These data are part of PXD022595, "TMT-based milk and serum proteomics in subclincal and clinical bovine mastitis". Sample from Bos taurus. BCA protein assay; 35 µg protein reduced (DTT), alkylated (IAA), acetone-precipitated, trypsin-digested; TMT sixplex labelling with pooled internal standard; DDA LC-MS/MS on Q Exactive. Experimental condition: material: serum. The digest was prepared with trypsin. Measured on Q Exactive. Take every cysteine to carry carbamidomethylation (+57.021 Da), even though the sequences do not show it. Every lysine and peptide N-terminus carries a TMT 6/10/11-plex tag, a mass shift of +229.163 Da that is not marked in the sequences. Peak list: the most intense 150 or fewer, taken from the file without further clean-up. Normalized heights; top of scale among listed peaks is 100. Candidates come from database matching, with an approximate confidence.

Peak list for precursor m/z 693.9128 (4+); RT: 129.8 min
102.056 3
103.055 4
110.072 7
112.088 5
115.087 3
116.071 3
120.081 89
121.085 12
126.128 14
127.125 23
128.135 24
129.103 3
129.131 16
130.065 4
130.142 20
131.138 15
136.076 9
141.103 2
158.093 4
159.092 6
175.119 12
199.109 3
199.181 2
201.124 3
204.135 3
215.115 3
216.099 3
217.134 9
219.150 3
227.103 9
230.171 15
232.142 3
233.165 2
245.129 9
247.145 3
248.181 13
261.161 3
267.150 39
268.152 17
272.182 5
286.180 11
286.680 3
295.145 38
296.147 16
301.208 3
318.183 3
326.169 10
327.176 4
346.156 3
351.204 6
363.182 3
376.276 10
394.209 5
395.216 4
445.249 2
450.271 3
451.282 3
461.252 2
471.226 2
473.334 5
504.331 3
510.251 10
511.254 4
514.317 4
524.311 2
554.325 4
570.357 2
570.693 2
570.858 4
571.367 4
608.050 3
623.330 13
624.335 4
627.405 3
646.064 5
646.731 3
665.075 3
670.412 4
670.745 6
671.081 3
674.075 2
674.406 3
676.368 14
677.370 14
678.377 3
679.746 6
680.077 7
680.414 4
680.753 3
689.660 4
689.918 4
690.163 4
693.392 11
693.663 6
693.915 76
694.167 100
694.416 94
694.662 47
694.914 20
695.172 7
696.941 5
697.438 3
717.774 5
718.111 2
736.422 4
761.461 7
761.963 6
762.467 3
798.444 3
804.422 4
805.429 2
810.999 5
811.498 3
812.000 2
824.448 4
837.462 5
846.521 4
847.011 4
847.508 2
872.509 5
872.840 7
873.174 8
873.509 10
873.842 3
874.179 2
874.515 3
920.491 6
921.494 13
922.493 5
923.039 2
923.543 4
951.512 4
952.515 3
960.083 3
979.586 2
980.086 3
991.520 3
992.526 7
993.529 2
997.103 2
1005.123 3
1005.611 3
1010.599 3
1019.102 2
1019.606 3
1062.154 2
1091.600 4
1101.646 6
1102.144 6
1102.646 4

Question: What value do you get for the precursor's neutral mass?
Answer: 2771.622 Da, found by subtracting 1.00728 from the m/z and multiplying the difference by 4.

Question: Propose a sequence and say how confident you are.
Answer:
- ANRPFLVLIREVALNTIIFMGR (99%)

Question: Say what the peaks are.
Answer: E immonium (102.056) | R-NH3 immonium (112.088) | F immonium (120.081) | F immonium 13C (121.085) | tag reporter (126.128) | tag reporter (127.125) | tag reporter (128.135) | tag reporter (129.131) | tag reporter (130.142) | tag reporter (131.138) | y1-NH3 (158.093) | y1 (175.119) | y2-NH3 (215.115) | intact tag (230.171) | y2 (232.142) | b3++ (286.180) | b3++ 13C (286.680) | b1 (301.208) | y3-NH3 (346.156) | y3 (363.182) | y4 (510.251) | y4 13C (511.254) | b7++ (514.317) | b3-NH3 (554.325) | b13+++ (570.357) | b13+++ 13C (570.693) | b8++ (570.858) | b14+++ (608.050) | y5 (623.330) | y5 13C (624.335) | b9++ (627.405) | b15+++ (646.064) | b16+++ (679.746) | b16+++ 13C (680.077) | b16+++ 13C2 (680.414) | b16+++ 13C3 (680.753) | p-NH3++++ (689.660) | p++++ (693.915) | p++++ 13C (694.167) | p++++ 13C2 (694.416) | p++++ 13C3 (694.662) | b10-NH3++ (696.941) | b10-NH3++ 13C (697.438) | y6 (736.422) | b11-NH3++ (761.461) | b11-NH3++ 13C (761.963) | b11-NH3++ 13C2 (762.467) | b5-NH3 (798.444) | b12-NH3++ (810.999) | b12-NH3++ 13C (811.498) | b12-NH3++ 13C2 (812.000) | y7 (837.462) | b13-NH3++ (846.521) | y16++ (923.039) | y16++ 13C (923.543) | y8 (951.512) | y8 13C (952.515) | b15-NH3++ (960.083) | y17++ (979.586) | y17++ 13C (980.086) | b7-NH3 (1010.599) | b16++ (1019.102) | b16++ 13C (1019.606) | y19++ (1101.646) | y19++ 13C (1102.144) | y19++ 13C2 (1102.646)

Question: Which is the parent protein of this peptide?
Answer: Antithrombin-III (SERPINC1, F1MSZ6), residues 437 to 458.

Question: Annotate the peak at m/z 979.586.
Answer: m/z 979.586 represents y17++, namely the last 17 residues (LVLIREVALNTIIFMGR), charge 2+.